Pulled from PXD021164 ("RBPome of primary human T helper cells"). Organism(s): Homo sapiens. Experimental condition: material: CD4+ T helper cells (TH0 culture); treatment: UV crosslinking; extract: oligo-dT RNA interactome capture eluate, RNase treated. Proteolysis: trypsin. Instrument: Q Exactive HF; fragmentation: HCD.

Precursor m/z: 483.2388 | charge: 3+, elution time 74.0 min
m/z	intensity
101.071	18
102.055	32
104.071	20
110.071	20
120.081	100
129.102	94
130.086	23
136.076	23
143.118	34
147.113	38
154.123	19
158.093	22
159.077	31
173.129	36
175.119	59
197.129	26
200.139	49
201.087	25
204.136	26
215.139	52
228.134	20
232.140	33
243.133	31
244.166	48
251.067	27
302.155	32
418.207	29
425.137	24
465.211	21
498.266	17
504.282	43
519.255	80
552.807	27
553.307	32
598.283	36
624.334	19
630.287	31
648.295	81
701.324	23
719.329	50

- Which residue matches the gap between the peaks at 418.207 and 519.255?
  The interval measures 101.048 and matches threonine (T), residue mass 101.048.

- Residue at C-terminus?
  Arginine (R)

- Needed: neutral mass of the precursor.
  The m/z less the proton mass (1.00728), all multiplied by 3, is 1446.695 Da.

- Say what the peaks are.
  175.12 is y(1) +R, 232.14 is y(2) +G, 418.21 is y(3) +E(cam), 519.26 is y(4) +T, 648.30 is y(5) +E, 719.33 is y(6) +A, 158.09 is y(1)-NH3, 630.29 is y(5)-H2O, 701.32 is y(6)-H2O, 598.28 is b(6)-H2O, 101.07 is a(1), 102.06 is imm(E)

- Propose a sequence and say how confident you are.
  {"QSLEASLAETE(cam)GR": 0.90}

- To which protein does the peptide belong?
  Keratin, type I cytoskeletal 10 (KRT10, P13645), residues 387 to 399.

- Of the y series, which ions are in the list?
  y1, y2, y3, y4, y5 and y6.

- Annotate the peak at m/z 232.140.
  The ion y(2) accounts for m/z 232.140: the last 2 residues (GR), charge 1+.

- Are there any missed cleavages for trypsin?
  Count: 0.